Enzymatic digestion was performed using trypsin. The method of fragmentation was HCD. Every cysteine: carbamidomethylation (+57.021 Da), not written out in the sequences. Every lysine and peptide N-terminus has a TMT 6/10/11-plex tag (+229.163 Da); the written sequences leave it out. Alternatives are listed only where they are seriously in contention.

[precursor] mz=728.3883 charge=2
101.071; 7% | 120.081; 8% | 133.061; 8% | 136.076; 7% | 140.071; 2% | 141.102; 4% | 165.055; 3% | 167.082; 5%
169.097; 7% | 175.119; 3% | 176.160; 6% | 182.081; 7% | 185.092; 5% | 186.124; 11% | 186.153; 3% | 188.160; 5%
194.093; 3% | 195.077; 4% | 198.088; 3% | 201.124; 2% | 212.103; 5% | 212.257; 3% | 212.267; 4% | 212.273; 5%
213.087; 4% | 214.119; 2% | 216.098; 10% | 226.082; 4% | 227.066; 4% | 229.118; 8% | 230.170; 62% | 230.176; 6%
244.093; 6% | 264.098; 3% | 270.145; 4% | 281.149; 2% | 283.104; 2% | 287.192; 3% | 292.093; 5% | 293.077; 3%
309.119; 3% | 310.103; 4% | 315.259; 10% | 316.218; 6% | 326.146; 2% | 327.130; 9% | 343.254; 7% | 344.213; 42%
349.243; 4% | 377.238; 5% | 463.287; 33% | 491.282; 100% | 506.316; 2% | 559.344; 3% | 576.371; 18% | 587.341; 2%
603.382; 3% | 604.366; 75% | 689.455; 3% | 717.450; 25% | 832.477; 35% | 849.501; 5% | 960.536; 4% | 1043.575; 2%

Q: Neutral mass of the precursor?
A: Taking the proton mass 1.00728 off the m/z and then multiplying by 2 gives 1454.762 Da.

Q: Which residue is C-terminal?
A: Y, tyrosine.

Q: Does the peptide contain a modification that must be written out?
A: Modifications to report: none.

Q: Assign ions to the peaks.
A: imm. Q at 101.071, imm. F at 120.081, imm. Y at 136.076, y1+ at 182.081, internal-NV-CO at 186.124, internal-TN-H2O at 198.088, internal-LD-CO at 201.124, internal-NV at 214.119, internal-TN at 216.098, internal-LD at 229.118, intact tag at 230.170, internal-DQ at 244.093, y2+ at 281.149, a1+ at 316.218, b1+ at 344.213, a2+ at 463.287, b2+ at 491.282, a3+ at 576.371, b3-NH3+ at 587.341, b3+ at 604.366, a4+ at 689.455, b4+ at 717.450, b5+ at 832.477, b6+ at 960.536, b7-H2O+ at 1043.575

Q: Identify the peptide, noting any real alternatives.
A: NFILDQTNVY
Probability correct: 0.99

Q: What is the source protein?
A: Uncharacterized protein, isoform C (Dmel\CG30122, E1JGL8), residues 787 to 796; number of other genes with the same peptide: 4.

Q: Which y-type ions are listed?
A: y1 and y2.

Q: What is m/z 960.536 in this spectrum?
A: The signal at m/z 960.536 is annotated b6+: the first 6 residues (NFILDQ), charge 1+.